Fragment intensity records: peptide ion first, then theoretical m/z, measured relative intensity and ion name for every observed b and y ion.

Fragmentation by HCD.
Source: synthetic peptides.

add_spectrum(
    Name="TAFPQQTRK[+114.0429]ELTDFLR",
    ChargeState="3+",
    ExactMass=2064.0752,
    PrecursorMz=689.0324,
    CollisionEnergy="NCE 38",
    data={173.092: (290, "b2"), 175.119: (330, "y1"), 288.203: (50, "y2"), 320.160: (50, "b3"), 435.271: (330, "y3"), 550.298: (50, "y4"), 646.359: (60, "y9(2+)"), 651.346: (70, "y5"), 696.883: (110, "y10(2+)"), 760.913: (280, "y11(2+)"), 764.430: (120, "y6"), 824.942: (320, "y12(2+)"), 873.468: (999, "y13(2+)"), 893.473: (50, "y7"), 947.003: (220, "y14(2+)"), 982.521: (70, "y15(2+)")}
)

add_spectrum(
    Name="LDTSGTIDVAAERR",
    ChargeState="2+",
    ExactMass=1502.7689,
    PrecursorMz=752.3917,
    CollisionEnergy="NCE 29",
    data={175.119: (140, "y1"), 229.118: (50, "b2"), 330.166: (30, "b3"), 331.220: (110, "y2"), 408.720: (20, "y7(2+)"), 474.219: (40, "b5"), 544.296: (30, "y10(2+)"), 575.267: (30, "b6"), 587.812: (30, "y11(2+)"), 602.337: (30, "y5"), 638.336: (999, "y12(2+)"), 688.351: (50, "b7"), 695.850: (60, "y13(2+)"), 701.405: (210, "y6"), 803.378: (70, "b8"), 816.432: (30, "y7"), 929.516: (20, "y8"), 1174.617: (50, "y11"), 1329.664: (20, "b13")}
)

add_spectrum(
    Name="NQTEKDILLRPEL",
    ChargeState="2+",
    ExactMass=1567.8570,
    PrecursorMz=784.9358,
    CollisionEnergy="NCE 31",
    data={132.102: (10, "y1"), 243.109: (999, "b2"), 261.145: (10, "y2"), 344.156: (290, "b3"), 358.197: (539, "y3"), 473.199: (130, "b4"), 514.298: (579, "y4"), 548.840: (160, "y9(2+)"), 601.294: (20, "b5"), 606.341: (270, "b10(2+)"), 613.361: (30, "y10(2+)"), 627.382: (500, "y5"), 654.867: (130, "b11(2+)"), 663.885: (420, "y11(2+)"), 716.321: (260, "b6"), 719.388: (460, "b12(2+)"), 727.914: (190, "y12(2+)"), 740.466: (769, "y6"), 829.405: (180, "b7"), 853.551: (599, "y7"), 942.489: (100, "b8"), 968.578: (919, "y8"), 1055.573: (80, "b9"), 1096.672: (639, "y9"), 1211.674: (190, "b10"), 1225.715: (490, "y10"), 1308.727: (40, "b11"), 1326.763: (749, "y11")}
)

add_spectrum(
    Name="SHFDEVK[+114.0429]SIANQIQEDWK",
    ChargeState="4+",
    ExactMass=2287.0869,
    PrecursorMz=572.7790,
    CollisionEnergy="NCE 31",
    data={147.113: (140, "y1"), 225.098: (240, "b2"), 333.192: (420, "y2"), 372.167: (90, "b3"), 448.219: (130, "y3"), 479.225: (150, "b7(2+)"), 487.194: (60, "b4"), 490.904: (30, "b12(3+)"), 522.741: (40, "b8(2+)"), 525.271: (30, "y12(3+)"), 577.262: (290, "y4"), 579.283: (90, "b9(2+)"), 614.801: (170, "b10(2+)"), 616.236: (340, "b5"), 671.823: (140, "b11(2+)"), 705.320: (999, "y5"), 715.305: (430, "b6"), 735.852: (290, "b12(2+)"), 787.402: (40, "y12(2+)"), 818.404: (230, "y6"), 856.424: (60, "b14(2+)"), 957.442: (70, "b7"), 1044.474: (60, "b8")}
)

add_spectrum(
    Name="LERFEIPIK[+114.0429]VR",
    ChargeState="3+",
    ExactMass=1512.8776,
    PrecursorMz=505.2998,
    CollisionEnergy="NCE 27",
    data={175.119: (30, "y1"), 258.666: (10, "y3(2+)"), 274.187: (70, "y2"), 338.177: (130, "b5(2+)"), 363.735: (999, "y5(2+)"), 394.719: (50, "b6(2+)"), 399.235: (10, "b3"), 420.277: (20, "y6(2+)"), 443.245: (80, "b7(2+)"), 516.325: (380, "y3"), 546.303: (20, "b4"), 629.409: (220, "y4"), 636.383: (20, "y9(2+)"), 675.346: (779, "b5"), 700.904: (40, "y10(2+)"), 726.462: (869, "y5"), 788.430: (609, "b6"), 998.567: (20, "b8")}
)

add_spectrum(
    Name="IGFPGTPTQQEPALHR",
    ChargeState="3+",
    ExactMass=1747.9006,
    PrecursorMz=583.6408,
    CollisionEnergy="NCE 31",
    data={171.113: (180, "b2"), 175.119: (110, "y1"), 297.180: (240, "y5(2+)"), 312.178: (110, "y2"), 318.181: (100, "b3"), 415.234: (10, "b4"), 425.262: (70, "y3"), 472.255: (80, "b5"), 489.759: (30, "y8(2+)"), 496.299: (60, "y4"), 540.283: (40, "y9(2+)"), 573.303: (40, "b6"), 588.810: (539, "y10(2+)"), 593.352: (809, "y5"), 639.333: (90, "y11(2+)"), 667.844: (80, "y12(2+)"), 716.371: (999, "y13(2+)"), 722.394: (150, "y6"), 789.905: (40, "y14(2+)"), 818.416: (40, "y15(2+)"), 850.453: (130, "y7"), 978.512: (40, "y8"), 1079.559: (30, "y9"), 1176.612: (110, "y10"), 1334.681: (10, "y12")}
)

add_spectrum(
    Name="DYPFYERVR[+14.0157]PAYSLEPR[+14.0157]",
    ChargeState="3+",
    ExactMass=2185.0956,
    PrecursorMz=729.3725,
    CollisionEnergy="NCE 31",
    data={189.135: (106, "y1"), 279.098: (21, "b2"), 286.187: (829, "y2"), 473.753: (21, "y8(2+)"), 608.346: (21, "y10(2+)"), 615.346: (21, "y5"), 620.809: (64, "b9(2+)"), 778.409: (21, "y6"), 886.444: (85, "b14(2+)"), 946.499: (234, "y8"), 950.965: (999, "b15(2+)"), 954.510: (21, "y15(2+)"), 999.491: (43, "b16(2+)")}
)

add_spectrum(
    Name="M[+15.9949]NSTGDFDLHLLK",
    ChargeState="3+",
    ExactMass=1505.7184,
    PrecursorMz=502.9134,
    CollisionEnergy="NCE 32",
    data={147.113: (959, "y1"), 255.674: (370, "y4(2+)"), 260.197: (569, "y2"), 262.086: (779, "b2"), 312.216: (819, "y5(2+)"), 349.118: (200, "b3"), 369.729: (150, "y6(2+)"), 373.281: (609, "y3"), 443.263: (609, "y7(2+)"), 500.777: (200, "y8(2+)"), 510.340: (999, "y4"), 529.287: (719, "y9(2+)"), 567.730: (100, "b10(2+)"), 579.811: (440, "y10(2+)"), 622.214: (250, "b6"), 623.327: (150, "y11(2+)"), 623.424: (699, "y5"), 738.451: (989, "y6"), 884.309: (50, "b8"), 885.519: (519, "y7"), 1000.546: (270, "y8"), 1057.568: (669, "y9"), 1158.615: (110, "y10")}
)

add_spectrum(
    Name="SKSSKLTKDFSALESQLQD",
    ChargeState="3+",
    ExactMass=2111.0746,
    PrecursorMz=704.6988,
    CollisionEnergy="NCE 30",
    data={134.045: (240, "y1"), 216.134: (200, "b2"), 262.103: (519, "y2"), 303.166: (60, "b3"), 375.187: (120, "y3"), 488.277: (30, "b9(2+)"), 518.293: (80, "b5"), 561.811: (40, "b10(2+)"), 605.327: (70, "b11(2+)"), 631.377: (80, "b6"), 640.846: (130, "b12(2+)"), 697.388: (340, "b13(2+)"), 732.425: (100, "b7"), 761.909: (509, "b14(2+)"), 805.425: (390, "b15(2+)"), 869.455: (999, "b16(2+)"), 925.997: (400, "b17(2+)"), 1122.615: (40, "b10"), 1280.684: (40, "b12"), 1393.769: (30, "b13")}
)

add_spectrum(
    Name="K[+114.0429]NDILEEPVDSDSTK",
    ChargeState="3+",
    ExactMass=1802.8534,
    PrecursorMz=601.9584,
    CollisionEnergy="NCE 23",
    data={147.113: (20, "y1"), 335.193: (20, "y3"), 349.695: (20, "b5(2+)"), 376.177: (20, "y7(2+)"), 414.217: (70, "b6(2+)"), 424.703: (999, "y8(2+)"), 450.219: (20, "y4"), 478.738: (80, "b7(2+)"), 489.225: (50, "y9(2+)"), 527.264: (40, "b8(2+)"), 537.251: (50, "y5"), 553.746: (20, "y10(2+)"), 585.299: (250, "b4"), 610.288: (30, "y11(2+)"), 652.278: (260, "y6"), 698.383: (280, "b5"), 751.347: (130, "y7"), 827.426: (350, "b6"), 848.400: (799, "y8"), 956.468: (440, "b7"), 977.442: (110, "y9"), 1106.485: (40, "y10")}
)

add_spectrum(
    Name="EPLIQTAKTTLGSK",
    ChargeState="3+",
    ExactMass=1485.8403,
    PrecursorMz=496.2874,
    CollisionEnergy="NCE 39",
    data={147.113: (999, "y1"), 227.103: (49, "b2"), 234.145: (390, "y2"), 291.166: (560, "y3"), 367.724: (122, "y7(2+)"), 403.243: (97, "y8(2+)"), 404.250: (341, "y4"), 441.258: (24, "b8(2+)"), 453.271: (49, "b4"), 453.766: (219, "y9(2+)"), 491.782: (24, "b9(2+)"), 505.298: (353, "y5"), 517.796: (280, "y10(2+)"), 574.338: (244, "y11(2+)"), 606.346: (719, "y6"), 630.880: (122, "y12(2+)"), 734.441: (341, "y7"), 805.478: (366, "y8"), 906.525: (451, "y9"), 1034.584: (146, "y10")}
)

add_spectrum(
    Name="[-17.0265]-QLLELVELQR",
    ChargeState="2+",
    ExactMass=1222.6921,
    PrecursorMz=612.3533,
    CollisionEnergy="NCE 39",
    data={175.119: (360, "y1"), 225.123: (100, "b2"), 303.178: (180, "y2"), 338.207: (669, "b3"), 416.262: (470, "y3"), 467.250: (340, "b4"), 545.304: (969, "y4"), 580.334: (50, "b5"), 644.373: (999, "y5"), 757.457: (779, "y6"), 886.499: (310, "y7"), 999.583: (20, "y8")}
)

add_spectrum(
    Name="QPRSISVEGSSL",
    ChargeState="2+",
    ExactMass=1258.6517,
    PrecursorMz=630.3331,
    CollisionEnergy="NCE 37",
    data={132.102: (659, "y1"), 219.134: (999, "y2"), 226.119: (170, "b2"), 469.252: (150, "b4"), 669.368: (300, "b6"), 768.436: (390, "b7"), 897.479: (490, "b8"), 954.500: (340, "b9"), 1041.532: (260, "b10")}
)

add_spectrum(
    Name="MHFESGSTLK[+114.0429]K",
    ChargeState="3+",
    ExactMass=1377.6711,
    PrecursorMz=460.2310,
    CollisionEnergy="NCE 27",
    data={147.113: (180, "y1"), 251.671: (50, "y3(2+)"), 269.107: (999, "b2"), 273.112: (20, "b4(2+)"), 302.195: (150, "y4(2+)"), 316.628: (60, "b5(2+)"), 345.139: (50, "b6(2+)"), 345.711: (100, "y5(2+)"), 374.222: (70, "y6(2+)"), 388.655: (70, "b7(2+)"), 389.251: (849, "y2"), 416.175: (400, "b3"), 502.335: (799, "y3"), 545.218: (370, "b4"), 555.793: (50, "y9(2+)"), 603.382: (619, "y4"), 624.323: (180, "y10(2+)"), 632.250: (150, "b5"), 689.271: (549, "b6"), 690.414: (230, "y5"), 747.436: (130, "y6"), 776.303: (260, "b7"), 834.468: (130, "y7"), 877.351: (120, "b8"), 990.435: (50, "b9")}
)